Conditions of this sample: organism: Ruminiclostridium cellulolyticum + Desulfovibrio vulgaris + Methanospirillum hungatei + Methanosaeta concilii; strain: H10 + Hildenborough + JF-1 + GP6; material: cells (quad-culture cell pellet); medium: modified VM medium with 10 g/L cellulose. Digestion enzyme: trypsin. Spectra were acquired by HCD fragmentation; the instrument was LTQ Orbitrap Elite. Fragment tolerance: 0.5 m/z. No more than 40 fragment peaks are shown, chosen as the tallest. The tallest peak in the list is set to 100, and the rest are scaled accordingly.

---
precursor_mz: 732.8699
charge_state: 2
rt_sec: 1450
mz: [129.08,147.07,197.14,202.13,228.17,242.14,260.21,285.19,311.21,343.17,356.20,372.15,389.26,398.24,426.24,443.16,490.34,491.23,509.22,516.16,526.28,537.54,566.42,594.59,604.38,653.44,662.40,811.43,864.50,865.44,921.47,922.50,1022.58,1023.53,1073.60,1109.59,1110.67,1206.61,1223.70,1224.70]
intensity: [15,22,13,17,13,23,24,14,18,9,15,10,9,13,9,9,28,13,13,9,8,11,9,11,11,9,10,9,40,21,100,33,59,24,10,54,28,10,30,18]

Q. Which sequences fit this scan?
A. AGLNSTGPNYTEIK, probability 99%

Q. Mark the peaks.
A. 129.08: b2, 147.07: y1, 242.14: b3, 260.21: y2, 356.20: b4, 372.15: y3-NH3, 389.26: y3, 426.24: b5-NH3, 443.16: b5, 490.34: y4, 526.28: b6-H2O, 653.44: y5, 864.50: y7, 865.44: y7 M+1, 921.47: y8, 922.50: y8 M+1, 1022.58: y9, 1023.53: y9 M+1, 1109.59: y10, 1110.67: y10 M+1, 1206.61: y11-NH3, 1223.70: y11, 1224.70: y11 M+1

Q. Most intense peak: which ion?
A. Ion y8 is the peak at m/z 921.47: the last 8 residues (GPNYTEIK), charge 1+.

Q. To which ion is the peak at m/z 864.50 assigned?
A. For m/z 864.50, the assignment is y7: the last 7 residues (PNYTEIK), charge 1+.

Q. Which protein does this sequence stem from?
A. Endoglucanase G (celCCG, P37700, Ruminiclostridium cellulolyticum), residues 498 to 511.

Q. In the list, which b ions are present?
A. b2, b3, b4 and b5.